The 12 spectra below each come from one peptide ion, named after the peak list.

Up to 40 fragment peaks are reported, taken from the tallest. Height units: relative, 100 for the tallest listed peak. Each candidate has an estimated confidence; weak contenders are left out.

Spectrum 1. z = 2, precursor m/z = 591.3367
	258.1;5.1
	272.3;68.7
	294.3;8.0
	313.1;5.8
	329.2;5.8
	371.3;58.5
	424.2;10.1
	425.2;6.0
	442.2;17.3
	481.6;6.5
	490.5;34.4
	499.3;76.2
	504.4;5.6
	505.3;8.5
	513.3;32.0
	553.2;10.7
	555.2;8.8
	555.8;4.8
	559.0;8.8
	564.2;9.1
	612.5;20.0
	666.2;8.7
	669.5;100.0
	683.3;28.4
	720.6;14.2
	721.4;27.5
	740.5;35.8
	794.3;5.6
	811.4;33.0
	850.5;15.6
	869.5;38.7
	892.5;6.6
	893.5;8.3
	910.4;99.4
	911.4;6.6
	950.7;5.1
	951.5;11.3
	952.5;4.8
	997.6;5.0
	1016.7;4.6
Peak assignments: y6 at 669.5, y4 at 499.3, y2 at 272.3, y3 at 371.3, y8 at 869.5, y7 at 740.5, y9-H2O^2 at 490.5, b8 at 811.4, b5 at 513.3, b7 at 683.3, y5 at 612.5, b4 at 442.2, b6-NH3 at 553.2, b4-H2O at 424.2, b9-NH3 at 893.5, b9-H2O at 892.5, b3 at 313.1, b8-NH3 at 794.3, y9 at 997.6, y10^2 at 555.8
Candidate: ALQEAGLQVPR
Posterior probability: 99%
Neutral mass: 1180.659 Da

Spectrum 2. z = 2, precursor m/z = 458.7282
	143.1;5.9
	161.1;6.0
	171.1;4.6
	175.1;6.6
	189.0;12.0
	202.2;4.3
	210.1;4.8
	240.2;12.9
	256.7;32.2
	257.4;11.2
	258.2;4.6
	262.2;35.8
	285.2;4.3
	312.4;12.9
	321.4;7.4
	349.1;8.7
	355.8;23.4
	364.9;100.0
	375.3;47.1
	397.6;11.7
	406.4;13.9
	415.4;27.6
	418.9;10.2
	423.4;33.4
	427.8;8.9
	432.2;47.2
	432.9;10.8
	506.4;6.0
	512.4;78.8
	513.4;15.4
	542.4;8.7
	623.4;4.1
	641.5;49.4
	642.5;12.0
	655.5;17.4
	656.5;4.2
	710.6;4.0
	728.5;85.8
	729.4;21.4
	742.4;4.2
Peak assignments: y6^2 at 364.9, y6 at 728.5, y4 at 512.4, y5 at 641.5, y3 at 375.3, y2 at 262.2, y4^2 at 256.7, y7^2 at 415.4, y6-H2O^2 at 355.8, y6 iso1 at 729.4, b6 at 655.5, y4 iso1 at 513.4, y7-H2O^2 at 406.4, y5-H2O^2 at 312.4, y5 iso1 at 642.5, b2 at 189.0, b5 at 542.4, y5^2 at 321.4, y1 at 175.1, a2 at 161.1, b2-H2O at 171.1, b7 at 742.4, b6 iso1 at 656.5, y5-H2O at 623.4
Candidate: STSEHISR
Posterior probability: 99%
Neutral mass: 915.442 Da

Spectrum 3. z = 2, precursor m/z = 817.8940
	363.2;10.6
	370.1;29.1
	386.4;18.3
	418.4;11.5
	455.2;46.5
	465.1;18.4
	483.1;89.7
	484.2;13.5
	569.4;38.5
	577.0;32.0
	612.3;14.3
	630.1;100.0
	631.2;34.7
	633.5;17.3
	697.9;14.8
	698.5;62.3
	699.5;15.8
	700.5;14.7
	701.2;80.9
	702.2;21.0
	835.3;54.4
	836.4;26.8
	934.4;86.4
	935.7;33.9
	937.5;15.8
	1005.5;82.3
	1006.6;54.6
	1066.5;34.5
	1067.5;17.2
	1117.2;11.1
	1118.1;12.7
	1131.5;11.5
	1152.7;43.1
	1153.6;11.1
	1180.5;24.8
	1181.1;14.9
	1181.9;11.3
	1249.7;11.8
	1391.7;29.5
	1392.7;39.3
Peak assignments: b5 at 630.1, b4 at 483.1, y8 at 934.4, y9 at 1005.5, b6 at 701.2, y9 iso1 at 1006.6, y7 at 835.3, y4 at 455.2, y10 at 1152.7, y5 at 569.4, b5 iso1 at 631.2, b9 at 1066.5, y10^2 at 577.0, b12 at 1391.7, b3 at 370.1, y7 iso1 at 836.4, b10 at 1180.5, b6 iso1 at 702.2, b4-H2O at 465.1, y11^2 at 633.5, b9 iso1 at 1067.5, b8 at 937.5, y12^2 at 697.9, b5-H2O at 612.3, b4 iso1 at 484.2, y7^2 at 418.4, y10 iso1 at 1153.6
Candidate: [Gln->pyro-Glu]-QEELFAVHENPNPK
Posterior probability: 99%
Neutral mass: 1633.773 Da

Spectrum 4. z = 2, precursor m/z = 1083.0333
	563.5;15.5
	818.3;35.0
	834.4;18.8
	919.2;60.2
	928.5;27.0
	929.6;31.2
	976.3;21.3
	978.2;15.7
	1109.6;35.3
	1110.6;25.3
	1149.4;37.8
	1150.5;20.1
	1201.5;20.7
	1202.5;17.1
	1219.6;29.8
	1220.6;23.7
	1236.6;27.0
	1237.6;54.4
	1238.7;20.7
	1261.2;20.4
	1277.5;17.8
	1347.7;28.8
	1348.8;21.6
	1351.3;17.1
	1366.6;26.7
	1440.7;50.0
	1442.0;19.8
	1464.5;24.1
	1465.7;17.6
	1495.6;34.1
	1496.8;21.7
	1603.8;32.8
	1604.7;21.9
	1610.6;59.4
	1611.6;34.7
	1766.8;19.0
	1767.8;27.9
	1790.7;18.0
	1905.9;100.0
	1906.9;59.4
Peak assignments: b16 at 1905.9, y15^2 at 919.2, y13 at 1610.6, b16 iso1 at 1906.9, y10 at 1237.6, y9 at 1109.6, y7 at 818.3, y13 iso1 at 1611.6, y12 at 1495.6, b10 at 1219.6, b11 at 1347.7, b8 at 928.5, y11 at 1366.6, y9 iso1 at 1110.6, b10 iso1 at 1220.6, y12 iso1 at 1496.8, b11 iso1 at 1348.8, y16^2 at 976.3, y10 iso1 at 1238.7, b10-H2O at 1201.5, b15 at 1790.7, b10-H2O iso1 at 1202.5
Candidate: VNDLIDEEKYQSNIEDIK
Posterior probability: 99%
Neutral mass: 2164.052 Da

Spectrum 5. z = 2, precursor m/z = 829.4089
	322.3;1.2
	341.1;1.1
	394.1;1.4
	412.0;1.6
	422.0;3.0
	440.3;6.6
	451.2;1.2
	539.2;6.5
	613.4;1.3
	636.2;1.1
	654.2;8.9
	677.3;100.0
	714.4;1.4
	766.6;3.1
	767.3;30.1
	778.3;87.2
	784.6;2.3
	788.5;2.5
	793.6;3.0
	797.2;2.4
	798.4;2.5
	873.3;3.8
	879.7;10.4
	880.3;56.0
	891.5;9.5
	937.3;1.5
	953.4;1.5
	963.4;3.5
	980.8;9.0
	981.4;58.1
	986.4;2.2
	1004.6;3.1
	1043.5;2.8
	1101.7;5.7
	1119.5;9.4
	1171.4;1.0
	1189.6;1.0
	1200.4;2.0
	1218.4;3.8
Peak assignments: y5 at 677.3, y6 at 778.3, b9 at 981.4, b8 at 880.3, b7 at 767.3, y7 at 891.5, y9 at 1119.5, b6 at 654.2, b4 at 440.3, b5 at 539.2, y7-H2O at 873.3, y10 at 1218.4, b9-H2O at 963.4, y8 at 1004.6, b4-H2O at 422.0, y8-H2O at 986.4, y3 at 451.2, b3 at 341.1, b11-H2O at 1189.6
Candidate: [Gln->pyro-Glu]-QQTVVDLLTPEEM[Oxidation]R
Posterior probability: 99%
Neutral mass: 1656.803 Da

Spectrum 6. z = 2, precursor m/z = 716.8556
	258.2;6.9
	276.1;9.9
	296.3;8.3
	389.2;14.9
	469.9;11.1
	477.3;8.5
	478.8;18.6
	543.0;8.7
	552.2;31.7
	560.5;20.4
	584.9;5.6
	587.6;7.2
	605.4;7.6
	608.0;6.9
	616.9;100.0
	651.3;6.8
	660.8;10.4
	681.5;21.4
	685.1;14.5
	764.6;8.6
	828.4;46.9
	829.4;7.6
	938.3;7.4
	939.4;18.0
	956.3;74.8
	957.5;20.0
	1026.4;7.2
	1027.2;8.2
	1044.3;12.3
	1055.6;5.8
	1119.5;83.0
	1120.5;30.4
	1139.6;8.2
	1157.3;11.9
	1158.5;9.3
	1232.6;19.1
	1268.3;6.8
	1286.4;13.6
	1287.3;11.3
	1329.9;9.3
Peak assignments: y9^2 at 616.9, y8 at 1119.5, y7 at 956.3, y6 at 828.4, y4 at 552.2, y8 iso1 at 1120.5, y5 at 681.5, y8^2 at 560.5, y7 iso1 at 957.5, y9 at 1232.6, y7^2 at 478.8, y7-NH3 at 939.4, y3 at 389.2, b10 at 1286.4, b8 at 1044.3, b9 at 1157.3, b10 iso1 at 1287.3, y7-H2O^2 at 469.9, y10^2 at 660.8, y2 at 276.1, b9 iso1 at 1158.5, b4 at 477.3, b3-H2O at 296.3, b9-H2O at 1139.6, y6 iso1 at 829.4, b5 at 605.4, y7-H2O at 938.3, b8-H2O at 1026.4, y2-H2O at 258.2, y9-H2O^2 at 608.0, b10-H2O at 1268.3, y10-H2O^2 at 651.3
Candidate: LSLYQM[Oxidation]EYLEK
Posterior probability: 99%
Neutral mass: 1431.697 Da

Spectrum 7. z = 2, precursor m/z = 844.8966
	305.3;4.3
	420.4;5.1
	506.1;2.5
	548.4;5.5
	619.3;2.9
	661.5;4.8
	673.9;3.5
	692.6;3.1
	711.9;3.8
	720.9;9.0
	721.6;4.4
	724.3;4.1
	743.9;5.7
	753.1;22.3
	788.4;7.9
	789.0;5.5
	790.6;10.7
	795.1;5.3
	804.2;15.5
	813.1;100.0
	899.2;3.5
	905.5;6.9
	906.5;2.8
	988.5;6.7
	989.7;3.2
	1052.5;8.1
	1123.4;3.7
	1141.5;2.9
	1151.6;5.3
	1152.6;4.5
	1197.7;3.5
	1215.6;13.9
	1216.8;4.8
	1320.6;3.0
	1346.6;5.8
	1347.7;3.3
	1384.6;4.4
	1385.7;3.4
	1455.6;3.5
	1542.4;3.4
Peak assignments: y13^2 at 753.1, y10 at 1215.6, y7 at 790.6, y9 at 1052.5, y14^2 at 788.4, y8 at 905.5, y11 at 1346.6, y13-H2O^2 at 743.9, y5 at 548.4, y4 at 420.4, y10 iso1 at 1216.8, y6 at 661.5, b12 at 1384.6, y3 at 305.3, y12^2 at 724.3, y11^2 at 673.9, b13 at 1455.6, y10-H2O at 1197.7, b12 iso1 at 1385.7, y11 iso1 at 1347.7, b10 at 1141.5, b6-H2O at 619.3, y8 iso1 at 906.5
Candidate: IAGTMYM[Oxidation]DEIKDASK
Posterior probability: 99%
Neutral mass: 1687.779 Da

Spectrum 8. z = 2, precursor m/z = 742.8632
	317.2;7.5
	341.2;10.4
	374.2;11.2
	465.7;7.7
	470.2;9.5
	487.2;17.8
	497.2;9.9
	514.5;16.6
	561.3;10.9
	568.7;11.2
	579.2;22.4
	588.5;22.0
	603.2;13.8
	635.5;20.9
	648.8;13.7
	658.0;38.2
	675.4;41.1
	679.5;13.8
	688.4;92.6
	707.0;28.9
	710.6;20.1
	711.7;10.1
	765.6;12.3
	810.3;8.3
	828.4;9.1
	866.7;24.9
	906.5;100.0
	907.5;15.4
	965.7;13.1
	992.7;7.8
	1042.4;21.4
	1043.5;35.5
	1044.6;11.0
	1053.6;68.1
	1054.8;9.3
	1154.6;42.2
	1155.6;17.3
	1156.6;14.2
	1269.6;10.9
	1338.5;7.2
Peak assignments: y9 at 906.5, y10 at 1053.6, y11 at 1154.6, y7 at 675.4, y12^2 at 658.0, b5 at 579.2, y6 at 588.5, y5 at 487.2, y11 iso1 at 1155.6, y9 iso1 at 907.5, y12-H2O^2 at 648.8, y4 at 374.2, b5-H2O at 561.3, y5-NH3 at 470.2, b7 at 810.3, y3 at 317.2, b13 at 1338.5
Candidate: IGC[Carbamidomethyl]TFC[Carbamidomethyl]ASTLGGLK
Posterior probability: 99%
Neutral mass: 1483.712 Da

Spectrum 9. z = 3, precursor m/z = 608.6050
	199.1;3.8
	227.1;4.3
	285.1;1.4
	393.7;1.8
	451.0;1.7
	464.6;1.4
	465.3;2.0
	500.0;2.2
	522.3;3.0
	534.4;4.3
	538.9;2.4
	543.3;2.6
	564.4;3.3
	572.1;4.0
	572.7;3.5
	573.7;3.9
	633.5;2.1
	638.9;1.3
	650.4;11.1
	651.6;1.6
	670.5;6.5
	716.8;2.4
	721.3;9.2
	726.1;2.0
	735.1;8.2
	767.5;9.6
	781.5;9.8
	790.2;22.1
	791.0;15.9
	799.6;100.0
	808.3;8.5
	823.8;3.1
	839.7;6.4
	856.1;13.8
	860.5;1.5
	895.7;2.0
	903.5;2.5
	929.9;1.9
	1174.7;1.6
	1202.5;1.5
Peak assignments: y13^2 at 799.6, b13^2 or y13-H2O^2 at 790.2, y14^2 at 856.1, y5 at 650.4, y6 at 721.3, y7 at 808.3, y12^2 at 735.1, y11^2 at 670.5, b14^2 at 839.7, b2 at 227.1, a2 at 199.1, y4 at 522.3, b9-H2O^2 at 543.3, y5 iso1 at 651.6, y10 at 1202.5
Candidate: LIEEHM[Oxidation]C[Carbamidomethyl]SSAQEM[Oxidation]VK
Posterior probability: 99%
Neutral mass: 1822.793 Da

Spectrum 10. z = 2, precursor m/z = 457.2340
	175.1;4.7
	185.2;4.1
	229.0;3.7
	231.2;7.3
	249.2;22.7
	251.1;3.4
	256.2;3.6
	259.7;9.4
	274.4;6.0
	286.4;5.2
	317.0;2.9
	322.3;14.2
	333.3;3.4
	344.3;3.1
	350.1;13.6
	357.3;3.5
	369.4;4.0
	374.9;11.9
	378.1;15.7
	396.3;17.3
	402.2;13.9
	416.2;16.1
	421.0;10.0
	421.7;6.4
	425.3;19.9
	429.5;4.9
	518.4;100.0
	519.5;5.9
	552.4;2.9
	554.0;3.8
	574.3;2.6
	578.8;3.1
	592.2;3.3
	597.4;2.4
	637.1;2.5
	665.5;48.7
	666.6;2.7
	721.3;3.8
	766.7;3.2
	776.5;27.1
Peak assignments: y4 at 518.4, y5 at 665.5, b2 at 249.2, b3 at 396.3, b3-H2O at 378.1, y6-H2O^2 at 374.9, y4^2 at 259.7, b2-H2O at 231.2, y2 at 274.4, y4 iso1 at 519.5, y1 at 175.1, b6-H2O at 721.3, y2-H2O at 256.2, y5^2 at 333.3, y5 iso1 at 666.6
Candidate: M[Oxidation]TFPFVR
Posterior probability: 99%
Neutral mass: 912.453 Da

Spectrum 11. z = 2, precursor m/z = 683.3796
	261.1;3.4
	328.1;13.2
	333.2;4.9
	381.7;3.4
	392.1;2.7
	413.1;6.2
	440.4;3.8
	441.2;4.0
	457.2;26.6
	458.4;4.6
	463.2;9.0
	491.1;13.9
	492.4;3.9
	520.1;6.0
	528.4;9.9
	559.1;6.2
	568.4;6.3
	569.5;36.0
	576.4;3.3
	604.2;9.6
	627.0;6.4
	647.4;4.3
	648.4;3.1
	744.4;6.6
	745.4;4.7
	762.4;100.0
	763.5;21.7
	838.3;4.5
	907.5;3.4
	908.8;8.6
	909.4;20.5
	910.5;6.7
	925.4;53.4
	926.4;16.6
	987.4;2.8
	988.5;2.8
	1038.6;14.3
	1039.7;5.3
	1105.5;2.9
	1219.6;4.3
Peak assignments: y7 at 762.4, y8 at 925.4, y10^2 at 569.5, y4 at 457.2, y7 iso1 at 763.5, b8 at 909.4, y8 iso1 at 926.4, y9 at 1038.6, b3 at 328.1, y5 at 528.4, b5 at 604.2, y8^2 at 463.2, b8 iso1 at 910.5, y7-H2O at 744.4, a4 at 413.1, y9 iso1 at 1039.7, y6^2 at 333.2, y4 iso1 at 458.4, b7 at 838.3, y6-H2O at 647.4, b11 at 1219.6, b4 at 441.2, y2 at 261.1, y8-H2O at 907.5, y7^2 at 381.7, a5 at 576.4, b10 at 1105.5
Candidate: IDVIYPHAPVNK
Posterior probability: 99%
Neutral mass: 1364.745 Da

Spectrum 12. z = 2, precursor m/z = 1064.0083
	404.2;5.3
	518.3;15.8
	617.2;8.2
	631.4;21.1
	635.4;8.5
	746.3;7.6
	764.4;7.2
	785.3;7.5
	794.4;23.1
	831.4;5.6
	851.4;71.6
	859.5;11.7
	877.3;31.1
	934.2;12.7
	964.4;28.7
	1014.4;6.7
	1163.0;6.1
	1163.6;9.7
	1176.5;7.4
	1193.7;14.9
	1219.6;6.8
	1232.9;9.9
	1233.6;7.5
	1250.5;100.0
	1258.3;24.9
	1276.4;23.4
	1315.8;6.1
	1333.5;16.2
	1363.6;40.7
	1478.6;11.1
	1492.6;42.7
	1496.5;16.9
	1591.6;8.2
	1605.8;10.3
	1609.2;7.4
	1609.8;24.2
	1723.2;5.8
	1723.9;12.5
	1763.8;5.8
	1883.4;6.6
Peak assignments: y11 at 1250.5, y7 at 851.4, y13 at 1492.6, y12 at 1363.6, b8 at 877.3, y8 at 964.4, b15 at 1609.8, b12 at 1276.4, y6 at 794.4, y5 at 631.4, b14 at 1496.5, b13 at 1333.5, y4 at 518.3, y10 at 1193.7, b9 at 934.2, b16 at 1723.9, b8-H2O at 859.5, b14-H2O at 1478.6, y14 at 1605.8, b11 at 1163.6, b6 at 635.4, b6-H2O at 617.2, b15-H2O at 1591.6, b7-H2O at 746.3, y10-NH3 at 1176.5, b7 at 764.4, b13-H2O at 1315.8, y16 at 1763.8, y3 at 404.2
Candidate: SM[Oxidation]ESAIEIGQTLGYINC[Carbamidomethyl]PK
Posterior probability: 99%
Neutral mass: 2126.002 Da

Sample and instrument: The sample was sourced from Bacillus subtilis subsp. subtilis str. 168. Proteins were proteolysed with trypsin. Instrument: Q Exactive Plus. Expect fragment mass errors of up to 0.5 m/z.